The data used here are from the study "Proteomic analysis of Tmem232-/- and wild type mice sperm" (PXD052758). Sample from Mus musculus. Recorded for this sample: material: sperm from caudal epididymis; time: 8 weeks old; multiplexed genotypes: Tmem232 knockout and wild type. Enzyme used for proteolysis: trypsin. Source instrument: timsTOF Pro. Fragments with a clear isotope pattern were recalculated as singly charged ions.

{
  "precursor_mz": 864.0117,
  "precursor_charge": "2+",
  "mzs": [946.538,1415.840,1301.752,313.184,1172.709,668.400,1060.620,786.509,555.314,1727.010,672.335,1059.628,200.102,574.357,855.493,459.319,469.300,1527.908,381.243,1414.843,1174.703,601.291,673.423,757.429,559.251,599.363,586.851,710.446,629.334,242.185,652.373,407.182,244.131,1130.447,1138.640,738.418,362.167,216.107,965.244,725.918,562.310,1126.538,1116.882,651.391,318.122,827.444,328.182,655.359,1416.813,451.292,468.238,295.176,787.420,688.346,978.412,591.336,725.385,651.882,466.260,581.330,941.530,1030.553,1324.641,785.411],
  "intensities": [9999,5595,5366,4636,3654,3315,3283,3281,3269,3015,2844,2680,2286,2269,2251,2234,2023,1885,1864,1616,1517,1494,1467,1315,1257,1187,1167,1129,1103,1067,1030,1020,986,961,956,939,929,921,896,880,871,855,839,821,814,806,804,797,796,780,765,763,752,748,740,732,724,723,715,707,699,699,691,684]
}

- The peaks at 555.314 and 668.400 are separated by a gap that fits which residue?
  It works out to 113.086, which fits leucine or isoleucine (L/I) (residue mass 113.084).

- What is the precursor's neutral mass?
  The neutral mass is 1726.009 Da, from (m/z − 1.00728) × 2.

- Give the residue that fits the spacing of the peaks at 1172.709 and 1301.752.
  For a gap of 129.043, the match is glutamate (E), with residue mass 129.043.

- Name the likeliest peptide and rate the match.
  AQIIELLC(cam)IVDALKK (0.99)

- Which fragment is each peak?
  200.102 b2, 242.185 int(LK), 295.176 b3-H2O, 313.184 b3, 469.300 int(IIEL), 555.314 b5, 574.357 y5, 586.851 y10 2+, 651.391 y11 2+, 668.400 b6, 673.423 y6, 786.509 y7, 855.493 precursor-NH3 2+, 941.530 b8, 946.538 y8, 1059.628 y9, 1172.709 y10, 1301.752 y11, 1414.843 y12, 1527.908 y13, 1727.010 precursor

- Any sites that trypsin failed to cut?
  1; cleavage was missed after K14.